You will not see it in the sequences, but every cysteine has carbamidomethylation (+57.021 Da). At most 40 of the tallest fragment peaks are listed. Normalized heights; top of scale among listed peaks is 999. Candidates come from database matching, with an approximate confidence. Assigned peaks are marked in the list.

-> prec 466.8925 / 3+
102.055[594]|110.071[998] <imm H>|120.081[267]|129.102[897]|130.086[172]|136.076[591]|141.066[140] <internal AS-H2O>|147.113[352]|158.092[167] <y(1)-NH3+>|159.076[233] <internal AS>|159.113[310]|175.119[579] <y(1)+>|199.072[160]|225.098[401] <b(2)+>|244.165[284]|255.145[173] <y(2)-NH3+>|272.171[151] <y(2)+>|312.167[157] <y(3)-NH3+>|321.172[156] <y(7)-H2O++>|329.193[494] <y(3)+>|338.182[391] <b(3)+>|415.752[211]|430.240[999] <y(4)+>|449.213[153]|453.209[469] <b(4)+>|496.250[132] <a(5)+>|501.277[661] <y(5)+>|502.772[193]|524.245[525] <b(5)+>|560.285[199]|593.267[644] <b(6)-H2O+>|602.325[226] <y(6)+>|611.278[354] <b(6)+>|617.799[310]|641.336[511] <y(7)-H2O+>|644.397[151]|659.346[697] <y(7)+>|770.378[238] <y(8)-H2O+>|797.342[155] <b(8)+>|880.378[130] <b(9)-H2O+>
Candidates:
1) HSLDASQ(+0.98)GTATGPR | confident, 99%
Modifications: deamidation on Q7
Calculated monoisotopic mass: 1397.6535 Da
Precursor mass error: +1.5 ppm
Bonds covered: 12 of 13
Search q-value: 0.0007
Taxon: Homo sapiens
Neutral mass: 1397.656 Da

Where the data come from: Origin (species): Homo sapiens. Recorded for this sample: material: right atrium biopsy; clinical group: mitral valve regurgitation; fraction: 10. The proteins underwent trypsin digestion. How were the spectra acquired? On Q Exactive, using HCD.